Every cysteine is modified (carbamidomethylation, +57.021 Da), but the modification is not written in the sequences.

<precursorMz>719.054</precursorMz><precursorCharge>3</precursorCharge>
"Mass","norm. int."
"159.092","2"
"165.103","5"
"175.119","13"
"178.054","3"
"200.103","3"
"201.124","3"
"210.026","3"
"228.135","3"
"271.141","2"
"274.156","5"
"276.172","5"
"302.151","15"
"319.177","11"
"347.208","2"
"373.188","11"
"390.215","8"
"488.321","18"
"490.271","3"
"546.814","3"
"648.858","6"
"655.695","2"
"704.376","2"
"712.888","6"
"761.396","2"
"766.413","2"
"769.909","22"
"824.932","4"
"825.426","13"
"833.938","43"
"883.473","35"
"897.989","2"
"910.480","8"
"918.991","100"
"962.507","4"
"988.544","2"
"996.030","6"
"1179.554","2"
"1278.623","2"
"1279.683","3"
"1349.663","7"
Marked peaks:
- 175.12: y1
- 201.12: int TV
- 228.14: int VQ
- 302.15: b2-NH3
- 319.18: b2
- 373.19: b3-NH3
- 390.22: b3
- 488.32: y4
- 490.27: y8^2
- 546.81: y9^2
- 648.86: y11^2
- 704.38: y12-NH3^2
- 712.89: y12^2
- 761.40: y13-NH3^2
- 766.41: y6
- 769.91: y13^2
- 824.93: y14-H2O^2
- 833.94: y14^2
- 883.47: y15^2
- 910.48: y16-NH3^2
- 918.99: y16^2
- 962.51: y8-NH3
- 996.03: y17-NH3^2
- 1279.68: y11-NH3
Proposed peptides:
#1 FK[Carbamyl]AVQNQGFLGRYDLTVR, probable
Modified residues: carbamylation on K2
Matched intensity: 84%
Backbone bonds with an ion: 11 of 17
Protein: Uncharacterized protein (NITINOP_1582, A0A0S4KTC6)
Residues: 599-616
Protein's organism: Candidatus Nitrospira
Neutral mass: 2154.140 Da
Order not shown by the fragments: F1-K2, G8-F9, G11-R12, Y13-D14, L15-V17

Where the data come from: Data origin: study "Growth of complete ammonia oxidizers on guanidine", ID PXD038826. Sample species: Candidatus Nitrospira inopinata. Digest: trypsin. For these measurements the instrument was Q Exactive HF and fragmentation was done by HCD.